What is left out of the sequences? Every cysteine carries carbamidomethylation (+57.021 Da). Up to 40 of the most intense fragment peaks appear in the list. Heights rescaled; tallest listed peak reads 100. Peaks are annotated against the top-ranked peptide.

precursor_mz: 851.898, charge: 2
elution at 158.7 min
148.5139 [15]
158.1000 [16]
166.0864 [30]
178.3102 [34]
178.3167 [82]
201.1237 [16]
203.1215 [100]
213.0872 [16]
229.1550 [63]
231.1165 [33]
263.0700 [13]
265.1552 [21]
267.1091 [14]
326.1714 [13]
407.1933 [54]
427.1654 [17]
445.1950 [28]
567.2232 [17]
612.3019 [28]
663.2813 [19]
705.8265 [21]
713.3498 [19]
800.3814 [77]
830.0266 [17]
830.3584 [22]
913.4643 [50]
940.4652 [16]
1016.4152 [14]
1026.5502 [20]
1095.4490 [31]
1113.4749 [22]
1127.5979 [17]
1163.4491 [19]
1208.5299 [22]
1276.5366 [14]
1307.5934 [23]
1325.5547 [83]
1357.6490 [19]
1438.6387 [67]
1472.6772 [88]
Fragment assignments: 166.0864 = y1 +F | 265.1552 = y2 +V | 612.3019 = y5 +PD(na)L | 713.3498 = y6 +T | 800.3814 = y7 +S | 913.4643 = y8 +I | 1026.5502 = y9 +L | 1127.5979 = y10 +T | 1357.6490 = y12 +DD | 1472.6772 = y13 +D | 231.1165 = b2 +MV | 1325.5547 = b12 | 1438.6387 = b13 +L | 203.1215 = a2 | 201.1237 = int IS | 445.1950 = int DDTL
Peptide call: MVDDDTLISTPDLVF with a sodium ion in place of a proton (+21.982 Da) (unlocalised) - fairly confident
Source protein: Exostosin-like 2 (EXTL2, Q9UBQ6) | Protein positions: 148-162 | Species: Homo sapiens | Observed mass: 1701.781 Da

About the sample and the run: Taxonomy: Homo sapiens. Immunoprecipitation with anti-THP+EHP antibody; urea denaturation, TCEP reduction, chloroacetamide alkylation, PNGase F deglycosylation, trypsin/LysC or chymotrypsin digestion, C18 cleanup; Orbitrap Fusion Lumos (CID or EThcD) or Exploris 480 with FAIMS. Recorded for this sample: method: Orbitrap Fusion Lumos, chymotrypsin digest, EThcD. Enzyme: chymotrypsin. Peptides were fragmented with HCD.